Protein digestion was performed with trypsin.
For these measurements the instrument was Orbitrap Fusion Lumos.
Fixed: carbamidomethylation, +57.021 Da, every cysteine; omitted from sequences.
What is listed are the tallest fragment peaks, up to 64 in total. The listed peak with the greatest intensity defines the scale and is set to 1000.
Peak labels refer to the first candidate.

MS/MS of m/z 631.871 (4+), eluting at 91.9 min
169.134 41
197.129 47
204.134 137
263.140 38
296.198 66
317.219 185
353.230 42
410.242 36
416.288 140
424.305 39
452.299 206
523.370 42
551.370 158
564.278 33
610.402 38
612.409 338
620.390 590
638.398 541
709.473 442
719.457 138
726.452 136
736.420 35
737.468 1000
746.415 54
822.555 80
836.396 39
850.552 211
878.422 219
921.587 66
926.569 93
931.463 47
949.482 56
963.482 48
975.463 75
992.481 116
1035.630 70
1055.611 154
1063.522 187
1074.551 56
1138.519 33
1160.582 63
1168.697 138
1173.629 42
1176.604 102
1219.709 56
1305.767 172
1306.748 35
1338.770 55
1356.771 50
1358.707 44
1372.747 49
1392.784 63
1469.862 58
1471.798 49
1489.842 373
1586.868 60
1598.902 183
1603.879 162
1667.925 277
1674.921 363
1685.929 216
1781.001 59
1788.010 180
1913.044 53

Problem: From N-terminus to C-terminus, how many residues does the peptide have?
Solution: The peptide is 24 residues long.

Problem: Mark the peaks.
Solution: y2 = 204.134, y3 = 317.219, y4 = 416.288, y6 = 612.409, y7 = 726.452, y9 = 926.569, y10 = 1055.611, y11 = 1168.697, y12 = 1305.767, y13 = 1392.784, y14 = 1489.842, y15 = 1603.879, y16 = 1674.921, y17 = 1788.010, b3 = 353.230, b4 = 452.299, b5 = 551.370, b6 = 638.398, b7 = 737.468, b8 = 850.552, b9 = 921.587, b10 = 1035.630, b12 = 1219.709, b13 = 1356.771, b14 = 1469.862, b15 = 1598.902, b16 = 1685.929, y14-18^2 = 736.420, y15-17 = 1586.868, b6-18 = 620.390, b7-18 = 719.457, b13-18 = 1338.770, b16-18 = 1667.925, b17-18 = 1781.001, a4 = 424.305, a5 = 523.370, a6 = 610.402, a7 = 709.473, a8 = 822.555, int PV-28 = 169.134, int PV = 197.129, int PVV = 296.198, int NPVV = 410.242, int PSHLE = 564.278

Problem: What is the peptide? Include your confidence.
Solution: RPVVVSVIANPSHLESINPVVIGK
Confidence: 99%

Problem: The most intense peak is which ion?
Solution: The identity of the m/z 737.468 peak is b7: the first 7 residues (RPVVVSV), charge 1+.

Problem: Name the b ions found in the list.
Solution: b3, b4, b5, b6, b7, b8, b9, b10, b12, b13, b14, b15 and b16.

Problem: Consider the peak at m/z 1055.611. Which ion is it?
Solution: At m/z 1055.611 the ion is y10, which denotes the last 10 residues (ESINPVVIGK), charge 1+.